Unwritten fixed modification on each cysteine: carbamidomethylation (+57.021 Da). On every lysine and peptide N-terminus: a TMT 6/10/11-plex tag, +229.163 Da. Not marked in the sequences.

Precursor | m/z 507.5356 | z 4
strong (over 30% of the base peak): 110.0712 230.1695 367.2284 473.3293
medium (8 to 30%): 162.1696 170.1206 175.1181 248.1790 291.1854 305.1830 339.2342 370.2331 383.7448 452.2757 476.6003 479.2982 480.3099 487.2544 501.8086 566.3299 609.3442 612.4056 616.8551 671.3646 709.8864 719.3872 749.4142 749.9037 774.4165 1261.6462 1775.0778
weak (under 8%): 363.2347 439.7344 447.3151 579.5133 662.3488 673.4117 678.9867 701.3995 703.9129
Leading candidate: HIEGETEVHHRPK
How sure: near certain, 99%
PTMs: only the fixed ones; Theoretical neutral mass: 2026.1114 Da; Error: +0.9 ppm; Share of listed intensity explained: 65%; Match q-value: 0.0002; Source protein: Cadherin-18 (CDH18, Q13634); Location: 40-52; Species: Homo sapiens; Neutral mass: 2026.113 Da
Ion assignments: 110.07: Imm-H; 230.17: cleaved tag; 305.18: b3 2+; 339.23: a1; 367.23: b1; 383.74: y4 2+; 439.73: b6-H2O 2+; 452.28: y5 2+; 473.33: y2; 480.31: b2; 501.81: y6 2+; 566.33: y7 2+; 609.34: b3; 612.41: y3-NH3; 616.86: y8 2+; 709.89: y10 2+; 774.42: y11 2+; 1261.65: b9

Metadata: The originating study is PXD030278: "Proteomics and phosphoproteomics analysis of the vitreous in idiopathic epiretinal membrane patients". organism=Homo sapiens. Recorded for this sample: material: vitreous humor. Digestion protease: trypsin. Measured on Orbitrap Exploris 480 (HCD).